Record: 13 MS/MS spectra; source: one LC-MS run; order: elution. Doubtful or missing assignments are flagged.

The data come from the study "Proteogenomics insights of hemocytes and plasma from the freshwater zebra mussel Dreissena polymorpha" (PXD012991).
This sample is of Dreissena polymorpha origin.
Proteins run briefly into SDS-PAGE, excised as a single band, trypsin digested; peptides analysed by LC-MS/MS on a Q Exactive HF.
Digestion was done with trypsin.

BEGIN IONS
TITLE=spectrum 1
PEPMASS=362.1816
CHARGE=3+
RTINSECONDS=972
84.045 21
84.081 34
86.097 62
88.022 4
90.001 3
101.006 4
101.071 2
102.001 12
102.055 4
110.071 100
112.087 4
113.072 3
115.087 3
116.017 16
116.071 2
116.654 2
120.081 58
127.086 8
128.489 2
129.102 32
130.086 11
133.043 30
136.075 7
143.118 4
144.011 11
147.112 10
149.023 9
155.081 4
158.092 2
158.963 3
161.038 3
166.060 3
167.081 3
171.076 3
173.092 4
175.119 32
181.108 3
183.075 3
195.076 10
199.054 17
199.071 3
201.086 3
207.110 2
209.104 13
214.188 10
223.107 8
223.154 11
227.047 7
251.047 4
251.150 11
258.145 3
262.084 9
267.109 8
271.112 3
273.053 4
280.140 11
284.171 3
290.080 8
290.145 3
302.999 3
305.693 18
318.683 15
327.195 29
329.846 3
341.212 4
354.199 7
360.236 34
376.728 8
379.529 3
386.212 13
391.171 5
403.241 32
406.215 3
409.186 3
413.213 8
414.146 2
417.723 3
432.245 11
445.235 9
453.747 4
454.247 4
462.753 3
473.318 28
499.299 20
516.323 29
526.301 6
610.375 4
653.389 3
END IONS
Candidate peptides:
1) C[Carbamidomethyl]EAAHLGK[Carbamyl]R: 0.90
Peak identities: 175.12 y1, 403.24 y3, 516.32 y4, 653.39 y5, 327.20 y5^2+, 462.75 y8^2+, 290.08 b2, 158.09 y1-NH3, 386.21 y3-NH3, 499.30 y4-NH3, 318.68 y5-NH3^2+, 354.20 y6-NH3^2+, 453.75 y8-H2O^2+, 414.15 b4-H2O, 133.04 a1, 262.08 a2, 173.09 internal-EA-CO, 181.11 internal-AH-CO, 183.08 internal-EA-H2O, 201.09 internal-EA, 209.10 internal-AH, 223.15 internal-HL-CO, 251.15 internal-HL, 280.14 internal-AAH, 84.05 immonium E-H2O, 86.10 immonium L/I, 102.06 immonium E, 110.07 immonium H, 112.09 immonium R-NH3, 454.25 y8-H2O^2+ iso1

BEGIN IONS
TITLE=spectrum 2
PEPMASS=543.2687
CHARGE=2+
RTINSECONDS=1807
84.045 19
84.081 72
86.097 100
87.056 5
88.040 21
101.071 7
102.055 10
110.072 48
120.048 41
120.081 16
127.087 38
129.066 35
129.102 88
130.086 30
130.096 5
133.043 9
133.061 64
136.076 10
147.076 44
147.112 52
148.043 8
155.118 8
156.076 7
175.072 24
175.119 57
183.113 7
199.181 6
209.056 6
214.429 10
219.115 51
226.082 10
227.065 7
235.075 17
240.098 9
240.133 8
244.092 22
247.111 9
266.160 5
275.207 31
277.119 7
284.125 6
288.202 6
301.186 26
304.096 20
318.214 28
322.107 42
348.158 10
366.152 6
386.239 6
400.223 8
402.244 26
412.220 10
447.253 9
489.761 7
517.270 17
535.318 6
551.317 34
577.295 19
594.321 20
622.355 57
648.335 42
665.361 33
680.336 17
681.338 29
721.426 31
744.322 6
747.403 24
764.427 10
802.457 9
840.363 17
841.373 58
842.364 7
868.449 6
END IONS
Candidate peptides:
1) SSM[Oxidation]VAFEK[Carbamyl]K: 0.90
Peak identities: 147.11 y1, 318.21 y2, 447.25 y3, 594.32 y4, 665.36 y5, 764.43 y6, 175.07 b2, 322.11 b3, 129.10 y1-H2O, 130.09 y1-NH3, 301.19 y2-NH3, 577.30 y4-NH3, 648.34 y5-NH3, 747.40 y6-NH3, 304.10 b3-H2O, 147.08 a2, 84.05 immonium E-H2O, 84.08 immonium K-NH3, 102.06 immonium E, 120.08 immonium F

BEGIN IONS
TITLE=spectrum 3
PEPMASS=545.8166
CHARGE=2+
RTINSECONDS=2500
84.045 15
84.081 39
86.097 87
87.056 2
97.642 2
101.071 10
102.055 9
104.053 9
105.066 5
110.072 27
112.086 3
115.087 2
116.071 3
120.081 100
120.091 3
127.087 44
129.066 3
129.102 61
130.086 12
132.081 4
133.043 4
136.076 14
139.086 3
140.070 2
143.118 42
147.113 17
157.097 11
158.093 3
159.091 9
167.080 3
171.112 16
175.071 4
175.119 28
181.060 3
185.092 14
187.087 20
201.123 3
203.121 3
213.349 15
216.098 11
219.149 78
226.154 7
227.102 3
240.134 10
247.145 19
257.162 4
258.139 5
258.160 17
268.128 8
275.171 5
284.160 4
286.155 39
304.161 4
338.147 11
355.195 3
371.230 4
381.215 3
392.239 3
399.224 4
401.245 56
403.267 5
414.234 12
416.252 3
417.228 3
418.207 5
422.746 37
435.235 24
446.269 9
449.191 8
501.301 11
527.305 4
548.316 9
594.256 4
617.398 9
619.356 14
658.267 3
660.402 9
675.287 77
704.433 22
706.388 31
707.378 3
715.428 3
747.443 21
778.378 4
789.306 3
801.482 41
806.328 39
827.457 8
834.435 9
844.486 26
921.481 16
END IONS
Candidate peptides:
1) VFPSTLK[Carbamyl]QK: 0.90
Peak identities: 147.11 y1, 275.17 y2, 446.27 y3, 660.40 y5, 747.44 y6, 844.49 y7, 422.75 y7^2+, 247.15 b2, 129.10 y1-H2O, 130.09 y1-NH3, 257.16 y2-H2O, 827.46 y7-NH3, 414.23 y7-NH3^2+, 219.15 a2, 399.22 internal-PSTL, 84.05 immonium Q-NH3, 84.08 immonium K-NH3, 86.10 immonium L/I, 101.07 immonium Q, 120.08 immonium F

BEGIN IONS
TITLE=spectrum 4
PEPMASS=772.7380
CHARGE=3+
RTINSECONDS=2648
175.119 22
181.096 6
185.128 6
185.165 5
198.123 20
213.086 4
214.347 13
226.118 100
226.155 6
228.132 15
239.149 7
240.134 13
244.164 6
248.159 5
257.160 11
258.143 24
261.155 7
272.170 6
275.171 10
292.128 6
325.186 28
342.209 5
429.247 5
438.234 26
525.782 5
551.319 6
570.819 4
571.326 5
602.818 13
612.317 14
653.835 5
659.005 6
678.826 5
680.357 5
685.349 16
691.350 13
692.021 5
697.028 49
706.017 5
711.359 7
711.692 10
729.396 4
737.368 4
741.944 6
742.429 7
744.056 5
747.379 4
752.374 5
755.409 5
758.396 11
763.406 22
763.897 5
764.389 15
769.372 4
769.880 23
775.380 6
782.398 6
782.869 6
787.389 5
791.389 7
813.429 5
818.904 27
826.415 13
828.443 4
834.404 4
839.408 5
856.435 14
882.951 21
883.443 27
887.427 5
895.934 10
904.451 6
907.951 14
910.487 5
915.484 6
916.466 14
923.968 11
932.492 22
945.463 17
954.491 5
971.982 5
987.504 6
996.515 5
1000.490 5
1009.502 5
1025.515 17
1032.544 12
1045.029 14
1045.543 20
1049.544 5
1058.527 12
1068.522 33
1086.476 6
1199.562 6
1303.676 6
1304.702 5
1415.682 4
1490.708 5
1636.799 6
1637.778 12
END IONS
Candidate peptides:
1) [Carbamyl]-ALPQVKSNEQENRVEIYQK: 0.85
Peak identities: 275.17 y2, 438.23 y3, 551.32 y4, 680.36 y5, 653.84 y10^2+, 775.38 y12^2+, 1636.80 y13, 818.90 y13^2+, 882.95 y14^2+, 932.49 y15^2+, 996.52 y16^2+, 1045.03 y17^2+, 697.03 y17^3+, 228.13 b2, 325.19 b3, 691.35 b12^2+, 883.44 b15^2+, 257.16 y2-H2O, 258.14 y2-NH3, 1032.54 y8-NH3, 923.97 y15-NH3^2+, 987.50 y16-H2O^2+, 429.25 internal-VKSN

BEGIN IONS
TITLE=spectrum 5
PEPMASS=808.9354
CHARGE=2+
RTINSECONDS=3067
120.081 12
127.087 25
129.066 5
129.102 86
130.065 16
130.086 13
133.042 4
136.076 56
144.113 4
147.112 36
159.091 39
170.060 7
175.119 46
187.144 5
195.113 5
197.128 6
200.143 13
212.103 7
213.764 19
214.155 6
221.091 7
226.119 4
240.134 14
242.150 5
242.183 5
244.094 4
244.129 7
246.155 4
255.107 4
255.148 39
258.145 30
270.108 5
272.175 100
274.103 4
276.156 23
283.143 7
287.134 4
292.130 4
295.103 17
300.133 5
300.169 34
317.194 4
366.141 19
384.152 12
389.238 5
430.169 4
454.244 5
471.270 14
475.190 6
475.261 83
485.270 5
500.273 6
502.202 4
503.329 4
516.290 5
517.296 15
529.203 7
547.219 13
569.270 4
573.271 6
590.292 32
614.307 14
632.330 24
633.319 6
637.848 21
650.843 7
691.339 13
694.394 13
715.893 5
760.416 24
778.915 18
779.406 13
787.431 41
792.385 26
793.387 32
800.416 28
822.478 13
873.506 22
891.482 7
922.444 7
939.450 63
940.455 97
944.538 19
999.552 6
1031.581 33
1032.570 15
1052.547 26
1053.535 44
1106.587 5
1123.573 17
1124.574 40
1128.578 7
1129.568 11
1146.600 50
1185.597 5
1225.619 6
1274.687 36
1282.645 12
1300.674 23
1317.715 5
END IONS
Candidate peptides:
1) WLK[Carbamyl]DSALKDQIEK: 0.90
Peak identities: 147.11 y1, 276.16 y2, 389.24 y3, 517.30 y4, 632.33 y5, 760.42 y6, 873.51 y7, 944.54 y8, 1031.58 y9, 516.29 y9^2+, 1146.60 y10, 1317.72 y11, 715.89 y12^2+, 300.17 b2, 471.27 b3, 129.10 y1-H2O, 130.09 y1-NH3, 258.15 y2-H2O, 500.27 y4-NH3, 614.31 y5-H2O, 1128.58 y10-H2O, 1129.57 y10-NH3, 1300.67 y11-NH3, 650.84 y11-NH3^2+, 454.24 b3-NH3, 569.27 b4-NH3, 272.18 a2, 800.42 prec-NH3^2+, 274.10 internal-DSA, 485.27 internal-LKDQ, 159.09 immonium W

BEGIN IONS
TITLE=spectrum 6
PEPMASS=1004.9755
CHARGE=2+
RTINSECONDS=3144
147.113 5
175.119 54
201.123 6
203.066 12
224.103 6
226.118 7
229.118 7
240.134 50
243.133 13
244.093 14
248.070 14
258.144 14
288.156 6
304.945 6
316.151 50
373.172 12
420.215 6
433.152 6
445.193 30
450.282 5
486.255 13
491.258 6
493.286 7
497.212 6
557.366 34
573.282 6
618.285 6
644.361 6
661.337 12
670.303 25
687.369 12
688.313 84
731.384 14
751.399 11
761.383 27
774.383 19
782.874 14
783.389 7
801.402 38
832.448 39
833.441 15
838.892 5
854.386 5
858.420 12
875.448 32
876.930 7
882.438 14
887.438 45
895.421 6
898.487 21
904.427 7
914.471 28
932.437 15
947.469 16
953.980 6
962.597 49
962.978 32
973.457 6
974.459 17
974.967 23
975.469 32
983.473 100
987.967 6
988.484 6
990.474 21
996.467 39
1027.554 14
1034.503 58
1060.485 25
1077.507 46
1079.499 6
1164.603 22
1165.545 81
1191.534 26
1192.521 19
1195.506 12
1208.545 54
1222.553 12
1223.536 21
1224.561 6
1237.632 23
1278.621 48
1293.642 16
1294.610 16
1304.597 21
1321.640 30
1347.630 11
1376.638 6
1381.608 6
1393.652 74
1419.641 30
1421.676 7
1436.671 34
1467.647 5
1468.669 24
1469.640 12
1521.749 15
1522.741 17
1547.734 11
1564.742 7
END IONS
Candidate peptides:
1) SDIEKDIMSDTSGHFK[Carbamyl]R: 0.80
Peak identities: 175.12 y1, 493.29 y3, 687.37 y5, 875.45 y7, 990.47 y8, 1077.51 y9, 1208.55 y10, 1321.64 y11, 1436.67 y12, 1564.74 y13, 782.87 y13^2+, 203.07 b2, 316.15 b3, 445.19 b4, 573.28 b5, 688.31 b6, 801.40 b7, 932.44 b8, 858.42 y7-NH3, 973.46 y8-NH3, 1060.49 y9-NH3, 1191.53 y10-NH3, 1304.60 y11-NH3, 1419.64 y12-NH3, 1547.73 y13-NH3, 838.89 y14-NH3^2+, 895.42 y15-NH3^2+, 670.30 b6-H2O, 783.39 b7-H2O, 288.16 a3, 996.47 prec-NH3^2+, 373.17 internal-EKD, 486.26 internal-DIEK

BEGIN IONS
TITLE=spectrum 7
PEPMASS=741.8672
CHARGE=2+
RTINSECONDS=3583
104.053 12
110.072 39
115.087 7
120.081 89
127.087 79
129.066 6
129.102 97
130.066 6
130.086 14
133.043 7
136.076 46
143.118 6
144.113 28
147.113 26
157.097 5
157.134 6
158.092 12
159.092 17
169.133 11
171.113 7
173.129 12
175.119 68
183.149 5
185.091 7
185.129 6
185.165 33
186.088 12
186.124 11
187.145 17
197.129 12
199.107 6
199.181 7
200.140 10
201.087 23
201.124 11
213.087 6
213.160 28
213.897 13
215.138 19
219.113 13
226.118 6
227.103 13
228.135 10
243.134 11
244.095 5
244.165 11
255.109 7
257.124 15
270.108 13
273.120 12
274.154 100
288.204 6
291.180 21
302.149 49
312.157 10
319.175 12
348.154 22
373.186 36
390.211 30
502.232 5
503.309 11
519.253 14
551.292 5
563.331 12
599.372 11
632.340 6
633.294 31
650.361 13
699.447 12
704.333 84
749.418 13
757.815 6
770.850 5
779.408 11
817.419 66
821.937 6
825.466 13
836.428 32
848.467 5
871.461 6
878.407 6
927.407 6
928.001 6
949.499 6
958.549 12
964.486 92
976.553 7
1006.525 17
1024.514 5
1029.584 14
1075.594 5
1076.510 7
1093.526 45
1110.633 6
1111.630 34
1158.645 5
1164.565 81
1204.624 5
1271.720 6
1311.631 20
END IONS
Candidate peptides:
1) K[Carbamyl]FAEFLANESQR: 0.90
Peak identities: 175.12 y1, 633.29 y5, 704.33 y6, 817.42 y7, 1164.57 y10, 1311.63 y11, 319.18 b2, 390.21 b3, 519.25 b4, 779.41 b6, 964.49 b8, 1093.53 b9, 158.09 y1-NH3, 302.15 b2-NH3, 373.19 b3-NH3, 502.23 b4-NH3, 1076.51 b9-NH3, 144.11 a1, 291.18 a2, 157.13 internal-LA-CO, 185.13 internal-LA, 186.09 internal-AN, 201.09 internal-AE, 219.11 internal-FA, 244.10 internal-NE, 348.15 internal-FAE, 120.08 immonium F

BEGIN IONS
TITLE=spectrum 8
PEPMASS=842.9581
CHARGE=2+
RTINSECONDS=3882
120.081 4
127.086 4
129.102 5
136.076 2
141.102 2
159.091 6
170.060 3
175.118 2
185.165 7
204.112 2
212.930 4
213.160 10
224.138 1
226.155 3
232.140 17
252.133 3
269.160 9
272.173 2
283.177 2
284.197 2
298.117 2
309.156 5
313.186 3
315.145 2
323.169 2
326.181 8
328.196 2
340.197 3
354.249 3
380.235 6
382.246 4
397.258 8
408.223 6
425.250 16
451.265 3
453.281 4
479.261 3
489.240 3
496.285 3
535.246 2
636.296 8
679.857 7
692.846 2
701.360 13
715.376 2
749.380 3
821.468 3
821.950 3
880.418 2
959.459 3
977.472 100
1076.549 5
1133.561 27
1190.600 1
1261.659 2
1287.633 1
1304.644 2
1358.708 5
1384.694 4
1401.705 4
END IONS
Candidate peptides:
1) LVAPK[Carbamyl]GVPMITTSDGR: 0.90
Peak identities: 175.12 y1, 232.14 y2, 535.25 y5, 636.30 y6, 749.38 y7, 880.42 y8, 977.47 y9, 489.24 y9^2+, 1076.55 y10, 1133.56 y11, 1401.71 y13, 701.36 y13^2+, 213.16 b2, 284.20 b3, 959.46 y9-H2O, 1287.63 y12-NH3, 1384.69 y13-NH3, 692.85 y13-NH3^2+, 185.17 a2, 269.16 internal-PK[Carbamyl], 326.18 internal-PK[Carbamyl]G, 328.20 internal-K[Carbamyl]GV, 340.20 internal-APK[Carbamyl], 425.25 internal-PK[Carbamyl]GV

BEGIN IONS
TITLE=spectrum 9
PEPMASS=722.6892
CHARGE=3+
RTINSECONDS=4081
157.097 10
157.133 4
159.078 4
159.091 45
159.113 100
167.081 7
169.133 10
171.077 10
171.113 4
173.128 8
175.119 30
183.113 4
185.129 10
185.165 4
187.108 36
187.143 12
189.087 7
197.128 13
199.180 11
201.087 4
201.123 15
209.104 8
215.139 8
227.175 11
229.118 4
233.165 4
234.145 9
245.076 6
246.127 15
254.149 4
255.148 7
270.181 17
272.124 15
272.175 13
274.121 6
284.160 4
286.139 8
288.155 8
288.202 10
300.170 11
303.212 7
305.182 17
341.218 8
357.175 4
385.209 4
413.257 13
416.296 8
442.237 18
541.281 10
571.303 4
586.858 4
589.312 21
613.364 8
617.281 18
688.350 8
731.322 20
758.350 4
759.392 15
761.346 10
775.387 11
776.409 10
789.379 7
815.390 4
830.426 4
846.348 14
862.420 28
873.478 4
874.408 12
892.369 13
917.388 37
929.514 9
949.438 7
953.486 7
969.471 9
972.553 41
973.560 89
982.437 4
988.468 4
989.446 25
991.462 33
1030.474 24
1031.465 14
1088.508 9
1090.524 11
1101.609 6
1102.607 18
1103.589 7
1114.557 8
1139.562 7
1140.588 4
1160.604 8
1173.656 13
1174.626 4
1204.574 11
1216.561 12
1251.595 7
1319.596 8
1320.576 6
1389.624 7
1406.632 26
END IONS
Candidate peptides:
1) SVTSTLK[Carbamyl]SDNVESWFHASK: 0.90
Peak identities: 234.15 y2, 305.18 y3, 442.24 y4, 775.39 y6, 862.42 y7, 991.46 y8, 1090.52 y9, 1204.57 y10, 1319.60 y11, 1406.63 y12, 187.11 b2, 288.16 b3, 789.38 b14^2+, 357.18 b4-H2O, 571.30 b6-H2O, 830.43 b8-NH3, 159.11 a2, 159.09 immonium W

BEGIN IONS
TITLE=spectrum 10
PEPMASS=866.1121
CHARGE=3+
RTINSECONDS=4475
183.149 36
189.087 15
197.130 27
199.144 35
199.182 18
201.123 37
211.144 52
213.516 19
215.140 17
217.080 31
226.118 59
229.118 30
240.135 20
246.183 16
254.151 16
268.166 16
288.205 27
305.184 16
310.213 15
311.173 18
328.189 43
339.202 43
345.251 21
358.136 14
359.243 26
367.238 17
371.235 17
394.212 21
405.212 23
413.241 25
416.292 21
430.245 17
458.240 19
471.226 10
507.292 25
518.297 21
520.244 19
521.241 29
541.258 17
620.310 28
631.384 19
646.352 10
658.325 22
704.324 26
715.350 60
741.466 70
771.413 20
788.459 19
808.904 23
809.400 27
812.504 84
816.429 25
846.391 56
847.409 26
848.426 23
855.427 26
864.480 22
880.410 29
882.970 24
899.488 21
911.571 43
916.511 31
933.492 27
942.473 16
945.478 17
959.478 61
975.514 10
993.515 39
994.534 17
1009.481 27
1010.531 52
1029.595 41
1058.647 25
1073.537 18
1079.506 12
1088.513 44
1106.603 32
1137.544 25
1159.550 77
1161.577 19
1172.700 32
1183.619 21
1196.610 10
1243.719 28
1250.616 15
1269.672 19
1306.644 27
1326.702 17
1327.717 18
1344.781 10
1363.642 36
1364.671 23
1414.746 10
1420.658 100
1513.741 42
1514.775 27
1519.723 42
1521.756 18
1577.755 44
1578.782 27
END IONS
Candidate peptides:
1) VVEIAPAPQLPTEIQESM[Oxidation]TADAIR isolated at M+1: 0.50
2) VVEIAPAPQ[Deamidated]LPTEIQESM[Oxidation]TADAIR: 0.35
Peak identities (top candidate): 288.21 y2, 359.24 y3, 646.35 y6, 880.41 y8, 1009.48 y9, 1137.54 y10, 1250.62 y11, 1577.76 y14, 199.14 b2, 328.19 b3, 816.43 y8-CH4SO, 1327.72 b13-H2O

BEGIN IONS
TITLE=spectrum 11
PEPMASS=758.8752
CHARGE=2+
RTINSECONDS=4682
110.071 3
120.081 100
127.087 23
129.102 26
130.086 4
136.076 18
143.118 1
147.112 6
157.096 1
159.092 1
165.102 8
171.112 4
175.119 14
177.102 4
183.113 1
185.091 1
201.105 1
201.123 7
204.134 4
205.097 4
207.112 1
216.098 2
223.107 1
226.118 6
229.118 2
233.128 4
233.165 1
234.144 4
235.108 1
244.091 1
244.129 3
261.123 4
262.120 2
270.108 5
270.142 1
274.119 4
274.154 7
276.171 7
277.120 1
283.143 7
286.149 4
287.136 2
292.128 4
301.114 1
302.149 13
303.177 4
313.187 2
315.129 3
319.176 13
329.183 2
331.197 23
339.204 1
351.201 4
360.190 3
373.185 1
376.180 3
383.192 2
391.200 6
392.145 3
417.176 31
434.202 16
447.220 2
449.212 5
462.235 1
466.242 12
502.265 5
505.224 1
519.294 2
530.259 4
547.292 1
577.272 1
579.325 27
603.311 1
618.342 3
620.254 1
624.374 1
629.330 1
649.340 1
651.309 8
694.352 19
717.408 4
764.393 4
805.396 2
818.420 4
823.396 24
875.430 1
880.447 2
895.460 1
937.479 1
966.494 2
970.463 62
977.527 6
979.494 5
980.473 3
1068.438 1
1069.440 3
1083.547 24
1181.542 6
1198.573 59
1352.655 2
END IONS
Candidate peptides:
1) FK[Carbamyl]DIFEDIYQR: 0.90
Peak identities: 175.12 y1, 303.18 y2, 466.24 y3, 579.33 y4, 970.46 y7, 1083.55 y8, 1198.57 y9, 319.18 b2, 434.20 b3, 547.29 b4, 694.35 b5, 823.40 b6, 286.15 y2-NH3, 449.21 y3-NH3, 1181.54 y9-NH3, 1352.66 y10-NH3, 302.15 b2-NH3, 417.18 b3-NH3, 530.26 b4-NH3, 805.40 b6-H2O, 519.29 a4, 201.12 internal-DI-CO, 229.12 internal-DI, 277.12 internal-FE, 287.14 internal-K[Carbamyl]D, 292.13 internal-YQ, 392.15 internal-FED, 120.08 immonium F, 136.08 immonium Y

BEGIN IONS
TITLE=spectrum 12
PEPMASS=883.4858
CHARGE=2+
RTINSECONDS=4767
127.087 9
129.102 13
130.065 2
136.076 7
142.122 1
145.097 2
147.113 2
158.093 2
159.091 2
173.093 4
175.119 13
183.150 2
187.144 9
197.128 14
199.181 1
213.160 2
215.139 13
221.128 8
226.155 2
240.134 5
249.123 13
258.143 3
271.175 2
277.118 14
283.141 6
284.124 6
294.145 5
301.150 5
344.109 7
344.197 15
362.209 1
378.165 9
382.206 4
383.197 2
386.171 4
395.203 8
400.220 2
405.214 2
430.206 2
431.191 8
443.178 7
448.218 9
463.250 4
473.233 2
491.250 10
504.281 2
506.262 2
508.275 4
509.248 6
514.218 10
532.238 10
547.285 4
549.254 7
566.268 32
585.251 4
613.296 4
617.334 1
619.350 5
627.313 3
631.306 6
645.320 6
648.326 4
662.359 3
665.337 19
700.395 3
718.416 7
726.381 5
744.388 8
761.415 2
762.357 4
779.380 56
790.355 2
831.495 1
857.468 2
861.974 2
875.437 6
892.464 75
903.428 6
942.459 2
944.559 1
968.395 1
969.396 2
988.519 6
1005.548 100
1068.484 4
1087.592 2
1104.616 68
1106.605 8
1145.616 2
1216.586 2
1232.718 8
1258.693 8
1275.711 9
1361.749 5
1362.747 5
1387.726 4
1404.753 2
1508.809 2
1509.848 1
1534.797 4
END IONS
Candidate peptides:
1) ITFEK[Carbamyl]VILNVGNGYR: 0.90
Peak identities: 175.12 y1, 395.20 y3, 509.25 y4, 566.27 y5, 665.34 y6, 779.38 y7, 892.46 y8, 1005.55 y9, 1104.62 y10, 1275.71 y11, 1404.75 y12, 215.14 b2, 362.21 b3, 491.25 b4, 662.36 b5, 761.42 b6, 158.09 y1-NH3, 762.36 y7-NH3, 875.44 y8-NH3, 988.52 y9-NH3, 1087.59 y10-NH3, 1258.69 y11-NH3, 1387.73 y12-NH3, 1534.80 y13-NH3, 197.13 b2-H2O, 344.20 b3-H2O, 645.32 b5-NH3, 744.39 b6-NH3, 857.47 b7-NH3, 187.14 a2, 213.16 internal-VI, 221.13 internal-TF-CO, 249.12 internal-TF, 271.18 internal-K[Carbamyl]V, 277.12 internal-FE, 283.14 internal-EK[Carbamyl]-H2O, 301.15 internal-EK[Carbamyl], 378.17 internal-TFE, 382.21 internal-EK[Carbamyl]V-H2O, 400.22 internal-EK[Carbamyl]V, 430.21 internal-FEK[Carbamyl]-H2O, 448.22 internal-FEK[Carbamyl], 547.29 internal-FEK[Carbamyl]V, 136.08 immonium Y

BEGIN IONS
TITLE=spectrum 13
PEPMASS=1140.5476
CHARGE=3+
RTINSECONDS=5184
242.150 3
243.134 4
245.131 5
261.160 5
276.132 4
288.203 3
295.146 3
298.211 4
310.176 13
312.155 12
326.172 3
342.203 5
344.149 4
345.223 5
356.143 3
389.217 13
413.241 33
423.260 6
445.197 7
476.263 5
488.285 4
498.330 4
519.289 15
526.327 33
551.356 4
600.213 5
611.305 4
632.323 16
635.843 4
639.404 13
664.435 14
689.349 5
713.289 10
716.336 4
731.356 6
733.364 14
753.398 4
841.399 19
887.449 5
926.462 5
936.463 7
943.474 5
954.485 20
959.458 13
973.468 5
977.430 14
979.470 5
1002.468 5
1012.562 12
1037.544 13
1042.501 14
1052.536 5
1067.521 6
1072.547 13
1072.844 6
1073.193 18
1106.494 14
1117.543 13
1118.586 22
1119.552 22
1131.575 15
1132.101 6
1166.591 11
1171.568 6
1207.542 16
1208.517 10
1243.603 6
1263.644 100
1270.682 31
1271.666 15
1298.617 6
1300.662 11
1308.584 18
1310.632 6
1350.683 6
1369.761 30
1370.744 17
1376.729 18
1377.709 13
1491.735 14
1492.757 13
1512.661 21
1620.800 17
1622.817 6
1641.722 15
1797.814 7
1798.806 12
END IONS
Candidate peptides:
1) LFQVSTLDAAMSGNLAGVEGFTTEEDQEMLGR isolated at M+3: 0.85
Peak identities: 345.22 y3, 476.26 y4, 733.36 y6, 977.43 y8, 1106.49 y9, 1207.54 y10, 1308.58 y11, 1512.66 y13, 1641.72 y14, 1797.81 y16, 261.16 b2, 389.22 b3, 488.29 b4, 716.34 y6-NH3, 887.45 b8-NH3, 1798.81 y16 iso1